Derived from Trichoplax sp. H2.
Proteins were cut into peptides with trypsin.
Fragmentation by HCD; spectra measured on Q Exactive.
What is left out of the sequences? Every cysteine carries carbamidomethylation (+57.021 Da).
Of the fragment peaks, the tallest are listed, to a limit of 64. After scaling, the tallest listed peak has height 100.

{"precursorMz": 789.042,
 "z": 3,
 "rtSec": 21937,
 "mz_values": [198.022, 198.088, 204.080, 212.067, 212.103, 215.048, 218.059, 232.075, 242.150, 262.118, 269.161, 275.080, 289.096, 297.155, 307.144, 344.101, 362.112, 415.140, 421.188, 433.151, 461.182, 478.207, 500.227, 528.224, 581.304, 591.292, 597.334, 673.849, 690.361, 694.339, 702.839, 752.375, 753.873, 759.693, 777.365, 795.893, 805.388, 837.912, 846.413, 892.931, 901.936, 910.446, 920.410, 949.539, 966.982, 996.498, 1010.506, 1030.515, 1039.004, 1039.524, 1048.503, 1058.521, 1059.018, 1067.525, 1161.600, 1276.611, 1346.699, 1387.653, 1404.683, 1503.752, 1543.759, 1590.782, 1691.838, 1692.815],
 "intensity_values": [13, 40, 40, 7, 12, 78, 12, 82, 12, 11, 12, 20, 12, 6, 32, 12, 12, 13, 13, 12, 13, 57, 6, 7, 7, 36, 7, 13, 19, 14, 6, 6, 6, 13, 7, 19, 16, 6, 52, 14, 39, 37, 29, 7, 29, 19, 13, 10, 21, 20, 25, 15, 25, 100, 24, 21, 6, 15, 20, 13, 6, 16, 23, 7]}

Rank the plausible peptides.
ACGGSIQTSVQDLKDDVLGNCK (very strong)

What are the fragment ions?
204.080 is a2 | 218.059 is int. CG | 232.075 is b2 | 242.150 is int. IQ | 275.080 is int. NC | 289.096 is b3 | 307.144 is y2 | 362.112 is int. CGGS | 415.140 is b5-H2O | 421.188 is y3 | 433.151 is b5 | 461.182 is y4-NH3 | 478.207 is y4 | 528.224 is b6-H2O | 581.304 is y10++ | 591.292 is y5 | 690.361 is y6 | 694.339 is y12-NH3++ | 702.839 is y12++ | 752.375 is y13++ | 795.893 is y14++ | 805.388 is y7 | 837.912 is y15-NH3++ | 846.413 is y15++ | 901.936 is y16-NH3++ | 910.446 is y16++ | 920.410 is y8 | 966.982 is y17++ | 1010.506 is y18++ | 1030.515 is y9-H2O | 1039.004 is y19++ | 1048.503 is y9 | 1058.521 is y20-H2O++ | 1059.018 is y20-NH3++ | 1067.525 is y20++ | 1161.600 is y10 | 1276.611 is y11 | 1387.653 is y12-NH3 | 1404.683 is y12 | 1503.752 is y13 | 1590.782 is y14 | 1691.838 is y15

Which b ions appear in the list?
b2, b3 and b5.

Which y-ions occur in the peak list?
y2, y3, y4, y5, y6, y7, y8, y9, y10, y11, y12, y13, y14, y15, y16, y17, y18, y19 and y20.